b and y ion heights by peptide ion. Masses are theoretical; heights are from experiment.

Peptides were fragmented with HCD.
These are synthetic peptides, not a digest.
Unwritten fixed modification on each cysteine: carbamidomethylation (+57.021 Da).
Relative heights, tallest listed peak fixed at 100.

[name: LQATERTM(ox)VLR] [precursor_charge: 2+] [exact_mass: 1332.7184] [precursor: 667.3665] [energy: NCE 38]
peak_mz,Rel. Int.,label
175.119,21,y1
242.150,12,b2
288.203,2,y2
313.187,3,b3
387.271,2,y3
396.231,1,y6^2+
635.354,100,y5
699.378,1,b6

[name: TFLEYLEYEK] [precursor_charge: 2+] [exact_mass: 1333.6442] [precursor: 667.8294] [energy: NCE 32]
peak_mz,Rel. Int.,label
147.113,12,y1
249.123,100,b2
276.155,10,y2
362.207,13,b3
439.219,37,y3
491.250,4,b4
543.771,1,y8^2+
568.261,27,y4
654.313,1,b5
681.345,24,y5
844.409,60,y6
973.451,66,y7
1086.535,97,y8
1233.604,2,y9

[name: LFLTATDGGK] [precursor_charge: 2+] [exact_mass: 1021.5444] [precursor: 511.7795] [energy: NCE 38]
peak_mz,Rel. Int.,label
147.113,26,y1
204.134,14,y2
261.156,100,y3
261.160,100,b2
376.183,28,y4
477.230,35,y5
548.267,39,y6
649.315,69,y7
762.399,60,y8
762.403,60,b7
909.468,14,y9

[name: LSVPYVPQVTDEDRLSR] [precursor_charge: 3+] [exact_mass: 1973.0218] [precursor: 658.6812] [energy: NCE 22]
peak_mz,Rel. Int.,label
175.119,1,y1
201.123,6,b2
266.172,1,y4^2+
300.192,2,b3
388.206,1,y6^2+
397.245,1,b4
496.244,1,y8^2+
531.336,1,y4
560.308,1,b5
658.334,22,y11^2+
707.868,4,y12^2+
775.406,1,y6
789.400,5,y13^2+
837.926,100,y14^2+
887.460,4,y15^2+
930.976,3,y16^2+

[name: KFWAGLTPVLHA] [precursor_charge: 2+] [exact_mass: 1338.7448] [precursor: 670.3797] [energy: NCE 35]
peak_mz,Rel. Int.,label
227.114,100,y2
276.171,18,b2
340.198,27,y3
402.724,1,b7^2+
439.266,1,y4
451.250,1,b8^2+
462.250,11,b3
533.287,11,b4
536.319,52,y5
557.326,2,b10^2+
590.309,3,b5
625.856,3,b11^2+
637.367,15,y6
703.393,10,b6
750.451,3,y7
804.440,18,b7
807.472,24,y8
878.509,24,y9
1000.561,13,b9
1064.589,24,y10
1113.646,18,b10
1211.657,9,y11

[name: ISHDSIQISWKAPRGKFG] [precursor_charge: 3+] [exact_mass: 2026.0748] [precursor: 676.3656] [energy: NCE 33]
peak_mz,Rel. Int.,label
201.123,50,b2
223.108,19,y2
227.108,16,b4^2+
338.182,17,b3
540.241,14,b5
567.314,28,y10^2+
653.325,24,b6
661.378,72,y6
687.886,16,y12^2+
732.415,100,y7
781.384,42,b7
787.944,27,y14^2+
845.457,57,y15^2+
860.510,68,y8
913.987,24,y16^2+
957.503,17,y17^2+
1046.589,28,y9
1133.621,49,y10
1246.705,13,y11

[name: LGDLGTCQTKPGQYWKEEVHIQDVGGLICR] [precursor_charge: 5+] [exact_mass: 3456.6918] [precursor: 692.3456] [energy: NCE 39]
peak_mz,Rel. Int.,label
171.113,55,b2
175.119,43,y1
286.140,100,b3
335.150,15,y2
448.234,17,y3
456.245,2,b5
456.247,2,y12^3+
561.318,6,y4
618.339,20,y5
634.332,17,y11^2+
675.361,77,y6
683.867,8,y12^2+
748.388,4,y13^2+
760.364,9,b14^2+
763.048,3,y19^3+
774.429,68,y7
795.399,8,y20^3+
812.909,6,y14^2+
814.402,4,b21^3+
838.097,2,y21^3+
876.957,11,y15^2+
889.456,50,y8
969.996,8,y16^2+
1001.492,8,y25^3+
1017.515,63,y9
1020.499,6,y26^3+
1051.528,3,y17^2+
1130.599,36,y10
1144.068,3,y19^2+
1192.594,16,y20^2+
1228.599,4,b12
1267.658,20,y11
1366.726,7,y12
1495.769,6,y13
1624.811,5,y14

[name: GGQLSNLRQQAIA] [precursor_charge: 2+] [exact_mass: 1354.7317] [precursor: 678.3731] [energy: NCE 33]
peak_mz,Rel. Int.,label
115.050,15,b2
203.139,33,y2
243.109,100,b3
274.176,3,y3
356.193,18,b4
443.225,9,b5
477.759,16,b9^2+
541.789,23,b10^2+
557.268,3,b6
577.307,51,b11^2+
633.849,4,b12^2+
670.352,7,b7
686.394,25,y6
799.478,19,y7
826.453,21,b8
913.521,32,y8
954.512,16,b9
1000.553,94,y9
1082.570,24,b10
1113.637,31,y10
1153.607,65,b11

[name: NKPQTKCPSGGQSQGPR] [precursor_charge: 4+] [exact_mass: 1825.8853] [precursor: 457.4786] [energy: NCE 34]
peak_mz,Rel. Int.,label
136.589,4,y2^2+
165.100,4,y3^2+
175.119,29,y1
243.145,18,b2
272.172,19,y2
272.646,4,y5^2+
329.193,99,y3
429.219,8,b7^2+
457.252,100,y4
521.261,8,b9^2+
544.284,78,y5
549.772,7,b10^2+
569.304,6,b5
578.282,9,b11^2+
642.312,5,b12^2+
672.342,5,y6
685.828,8,b13^2+
697.399,3,b6
729.364,4,y7
786.385,3,y8
857.430,4,b7
873.417,2,y9